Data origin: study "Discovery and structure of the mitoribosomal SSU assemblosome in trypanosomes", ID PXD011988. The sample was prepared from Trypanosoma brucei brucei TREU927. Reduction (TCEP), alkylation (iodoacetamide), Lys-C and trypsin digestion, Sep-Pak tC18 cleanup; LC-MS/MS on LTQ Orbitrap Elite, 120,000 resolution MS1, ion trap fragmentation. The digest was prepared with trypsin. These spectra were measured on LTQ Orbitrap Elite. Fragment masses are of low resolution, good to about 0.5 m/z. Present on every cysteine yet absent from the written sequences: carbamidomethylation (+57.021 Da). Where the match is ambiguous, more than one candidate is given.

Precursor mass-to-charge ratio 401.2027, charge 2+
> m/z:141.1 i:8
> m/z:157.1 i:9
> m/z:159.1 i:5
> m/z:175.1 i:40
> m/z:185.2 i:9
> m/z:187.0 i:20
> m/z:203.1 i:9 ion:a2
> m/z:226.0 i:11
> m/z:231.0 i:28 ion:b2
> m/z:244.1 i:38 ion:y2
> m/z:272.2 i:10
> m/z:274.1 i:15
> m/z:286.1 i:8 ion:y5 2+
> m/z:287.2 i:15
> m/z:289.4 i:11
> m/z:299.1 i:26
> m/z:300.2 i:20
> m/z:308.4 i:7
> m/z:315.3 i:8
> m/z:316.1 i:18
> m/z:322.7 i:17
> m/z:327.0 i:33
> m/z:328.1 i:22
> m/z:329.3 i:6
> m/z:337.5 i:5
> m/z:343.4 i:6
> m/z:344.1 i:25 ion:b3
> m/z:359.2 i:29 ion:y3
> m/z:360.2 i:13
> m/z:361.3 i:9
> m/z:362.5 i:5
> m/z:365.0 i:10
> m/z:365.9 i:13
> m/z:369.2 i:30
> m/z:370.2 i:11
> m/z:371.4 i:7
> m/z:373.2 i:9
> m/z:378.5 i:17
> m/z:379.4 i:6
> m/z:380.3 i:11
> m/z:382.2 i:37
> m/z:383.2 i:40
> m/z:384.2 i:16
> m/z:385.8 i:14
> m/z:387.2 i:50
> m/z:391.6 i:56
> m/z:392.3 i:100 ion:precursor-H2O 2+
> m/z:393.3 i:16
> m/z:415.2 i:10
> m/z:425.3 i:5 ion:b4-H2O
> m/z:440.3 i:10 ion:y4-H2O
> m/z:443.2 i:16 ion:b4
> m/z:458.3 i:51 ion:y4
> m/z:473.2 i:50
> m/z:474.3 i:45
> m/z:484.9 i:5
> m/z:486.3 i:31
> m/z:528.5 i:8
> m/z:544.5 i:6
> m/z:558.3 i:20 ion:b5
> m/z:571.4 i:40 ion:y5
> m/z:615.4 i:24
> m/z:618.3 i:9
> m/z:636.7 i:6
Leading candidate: DDLVDPK (high, 98%)
Modified residues: none | Formula: C34H56N8O14 | Monoisotopic mass: 800.3916 Da | Share of listed intensity explained: 30% | Taxon: Trypanosoma brucei | Neutral mass: 800.391 Da